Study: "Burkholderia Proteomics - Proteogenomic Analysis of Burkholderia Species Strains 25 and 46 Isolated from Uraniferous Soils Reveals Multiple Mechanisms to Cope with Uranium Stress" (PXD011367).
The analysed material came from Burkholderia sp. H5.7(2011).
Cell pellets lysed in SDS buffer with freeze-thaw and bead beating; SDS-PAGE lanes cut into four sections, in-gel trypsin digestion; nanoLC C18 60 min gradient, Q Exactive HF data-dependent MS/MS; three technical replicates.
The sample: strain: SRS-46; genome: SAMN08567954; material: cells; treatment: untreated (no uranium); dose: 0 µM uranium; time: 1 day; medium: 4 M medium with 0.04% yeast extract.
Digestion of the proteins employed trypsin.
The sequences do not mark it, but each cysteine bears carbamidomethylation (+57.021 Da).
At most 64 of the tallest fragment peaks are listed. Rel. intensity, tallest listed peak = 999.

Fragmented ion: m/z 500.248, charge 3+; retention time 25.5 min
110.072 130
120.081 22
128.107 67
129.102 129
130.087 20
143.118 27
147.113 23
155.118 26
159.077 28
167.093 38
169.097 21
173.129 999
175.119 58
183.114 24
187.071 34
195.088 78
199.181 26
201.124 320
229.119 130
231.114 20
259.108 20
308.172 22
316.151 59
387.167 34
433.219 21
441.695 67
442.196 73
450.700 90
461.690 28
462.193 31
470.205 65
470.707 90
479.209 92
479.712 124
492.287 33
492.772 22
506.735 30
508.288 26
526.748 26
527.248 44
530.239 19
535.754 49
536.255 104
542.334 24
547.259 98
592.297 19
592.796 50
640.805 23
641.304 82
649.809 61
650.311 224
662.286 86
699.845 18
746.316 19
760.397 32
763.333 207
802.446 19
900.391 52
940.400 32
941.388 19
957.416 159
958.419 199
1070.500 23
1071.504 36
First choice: TVDIIGHTDNSGNR - tentative; alternatively TVDLIGHTDNSGNR - tentative
Observed mass: 1497.722 Da
Identified fragments for the leading candidate: 110.072 (Imm-H); 167.093 (int GH-CO); 173.129 (a2); 175.119 (y1); 183.114 (b2-H2O); 195.088 (int GH); 201.124 (b2); 229.119 (int DI); 308.172 (int IGH); 316.151 (b3); 433.219 (y4); 441.695 (y8-H2O 2+); 442.196 (y8-H2O 2+ M+1); 450.700 (y8 2+); 470.205 (y9-H2O 2+); 479.209 (y9 2+); 526.748 (y10-H2O 2+); 535.754 (y10 2+); 547.259 (y5); 592.297 (y11 2+); 640.805 (y12-H2O 2+); 649.809 (y12 2+); 662.286 (y6); 763.333 (y7); 900.391 (y8); 957.416 (y9); 1070.500 (y10)